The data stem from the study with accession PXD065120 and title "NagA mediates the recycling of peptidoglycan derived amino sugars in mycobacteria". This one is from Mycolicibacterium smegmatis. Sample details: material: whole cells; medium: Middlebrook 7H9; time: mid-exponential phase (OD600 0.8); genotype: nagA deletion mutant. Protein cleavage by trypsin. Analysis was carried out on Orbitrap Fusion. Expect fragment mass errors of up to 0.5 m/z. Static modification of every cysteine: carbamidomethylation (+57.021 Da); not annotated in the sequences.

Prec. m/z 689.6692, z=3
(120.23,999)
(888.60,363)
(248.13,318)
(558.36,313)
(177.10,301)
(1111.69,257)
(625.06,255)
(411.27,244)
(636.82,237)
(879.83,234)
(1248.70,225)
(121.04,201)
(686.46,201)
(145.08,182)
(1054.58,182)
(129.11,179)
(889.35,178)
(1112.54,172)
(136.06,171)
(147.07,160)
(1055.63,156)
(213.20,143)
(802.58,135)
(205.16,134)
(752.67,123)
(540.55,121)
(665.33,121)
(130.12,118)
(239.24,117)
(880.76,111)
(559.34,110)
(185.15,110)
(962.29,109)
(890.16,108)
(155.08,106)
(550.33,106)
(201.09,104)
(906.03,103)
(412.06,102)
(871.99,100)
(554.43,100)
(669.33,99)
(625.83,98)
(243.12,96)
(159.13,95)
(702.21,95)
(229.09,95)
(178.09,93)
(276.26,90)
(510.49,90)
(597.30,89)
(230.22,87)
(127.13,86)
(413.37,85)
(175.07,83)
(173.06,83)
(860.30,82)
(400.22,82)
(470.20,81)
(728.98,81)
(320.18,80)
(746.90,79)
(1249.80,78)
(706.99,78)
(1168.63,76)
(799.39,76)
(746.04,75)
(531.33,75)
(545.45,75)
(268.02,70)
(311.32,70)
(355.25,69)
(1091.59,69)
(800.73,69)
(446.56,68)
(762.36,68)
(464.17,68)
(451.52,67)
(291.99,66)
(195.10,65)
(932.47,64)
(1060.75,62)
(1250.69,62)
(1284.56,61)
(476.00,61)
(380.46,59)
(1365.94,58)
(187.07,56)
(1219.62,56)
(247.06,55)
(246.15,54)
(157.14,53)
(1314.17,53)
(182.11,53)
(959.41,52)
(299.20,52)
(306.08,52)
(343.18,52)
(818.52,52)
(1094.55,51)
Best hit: SGFGDLNQHGPASIQFYTK
Estimated confidence: 99%
Modified residues: none
Elemental formula: C93H135N25O29
Monoisotopic mass: 2065.9858 Da
Matched intensity: 43%
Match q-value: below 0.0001
Source protein: methylmalonate-semialdehyde dehydrogenase (CoA acylating) (mmsA, I7F8Q0)
Order taken from the database: S1-G2, N7-Q8, P11-S13
Peak identities:
F immonium	120.23
b2-H2O	127.13
y1-H2O	129.11
Y immonium	136.06
b2	145.08
y1	147.07
y2	248.13
y6^2	400.22
y3	411.27
b5	464.17
y4	558.36
y11^2	625.06
y5-NH3	669.33
y5	686.46
y13^2	746.04
y6	799.39
y14^2	802.58
y15^2	860.30
y16^2	888.60
y17^2	962.29
y9	1054.58
y10-NH3	1094.55
y10	1111.69
y10 iso1	1112.54
y11	1248.70
y11 iso1	1249.80